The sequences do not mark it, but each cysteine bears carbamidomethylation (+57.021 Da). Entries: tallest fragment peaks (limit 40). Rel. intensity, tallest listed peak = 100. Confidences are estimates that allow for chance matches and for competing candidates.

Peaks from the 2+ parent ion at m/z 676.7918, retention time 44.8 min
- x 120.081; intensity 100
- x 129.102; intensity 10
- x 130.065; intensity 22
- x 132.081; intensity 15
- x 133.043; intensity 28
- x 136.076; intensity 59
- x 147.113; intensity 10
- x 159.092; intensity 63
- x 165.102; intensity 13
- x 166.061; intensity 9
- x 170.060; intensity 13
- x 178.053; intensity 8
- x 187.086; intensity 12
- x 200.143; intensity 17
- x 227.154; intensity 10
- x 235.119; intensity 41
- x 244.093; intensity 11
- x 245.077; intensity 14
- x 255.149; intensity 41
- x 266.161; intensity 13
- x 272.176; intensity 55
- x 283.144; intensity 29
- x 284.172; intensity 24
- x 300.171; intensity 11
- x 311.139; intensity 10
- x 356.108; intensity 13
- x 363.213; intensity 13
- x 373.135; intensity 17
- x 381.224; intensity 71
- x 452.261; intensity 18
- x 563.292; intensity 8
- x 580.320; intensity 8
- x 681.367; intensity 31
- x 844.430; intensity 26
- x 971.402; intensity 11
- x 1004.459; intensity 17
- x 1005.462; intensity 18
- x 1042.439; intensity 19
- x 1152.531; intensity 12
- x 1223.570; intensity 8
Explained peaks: 971.402 (y7) | 1042.439 (y8 +A) | 311.139 (b2 +YF) | 283.144 (a2) | 120.081 (immonium F) | 133.043 (immonium C(cam)) | 136.076 (immonium Y) | 159.092 (immonium W)
Possible identities:
#1 YFASSFEWCR: 0.60
Observed mass: 1351.569 Da
Probable second peptide in the scan: WLQDEMAFCYTQAPHK [z=3] - 147.113 (y1) | 284.172 (y2) | 300.171 (b2) | 381.224 (y3) | 452.261 (y4) | 580.320 (y5) | 681.367 (y6) | 844.430 (y7) | 1004.459 (y8)

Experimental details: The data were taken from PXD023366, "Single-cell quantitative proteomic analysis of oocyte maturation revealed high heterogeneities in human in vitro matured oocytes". The sample originates from Homo sapiens. Sample conditions: material: oocyte (single cell); time: metaphase II; treatment: in vitro maturation. Digestion enzyme: trypsin. Acquired on Q Exactive HF with HCD.